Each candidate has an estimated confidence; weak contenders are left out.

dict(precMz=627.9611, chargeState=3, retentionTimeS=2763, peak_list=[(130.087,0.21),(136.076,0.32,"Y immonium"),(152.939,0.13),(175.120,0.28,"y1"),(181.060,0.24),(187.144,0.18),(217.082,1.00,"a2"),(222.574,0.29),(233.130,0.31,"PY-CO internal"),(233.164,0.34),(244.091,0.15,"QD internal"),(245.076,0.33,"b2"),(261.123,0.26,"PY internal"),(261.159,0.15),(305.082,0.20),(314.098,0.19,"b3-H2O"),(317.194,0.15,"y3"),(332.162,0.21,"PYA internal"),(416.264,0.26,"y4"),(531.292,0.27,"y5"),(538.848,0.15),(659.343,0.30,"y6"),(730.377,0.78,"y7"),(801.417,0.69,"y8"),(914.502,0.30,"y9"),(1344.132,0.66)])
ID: DESSPYAAM[Oxidation]LAAQDVAAR - 0.99
Chemical formula: C78H124N22O30S
Intensity explained: 69%
Organism: Sordaria macrospora
Residues the ladder does not order: D1-E2, S3-M9

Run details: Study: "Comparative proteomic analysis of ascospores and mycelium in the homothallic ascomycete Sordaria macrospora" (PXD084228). The sample originates from Sordaria macrospora. The sample: genotype: wild type; medium: SWG medium. Digested with trypsin. The mass spectrometer used was Q Exactive HF, with HCD as the fragmentation method.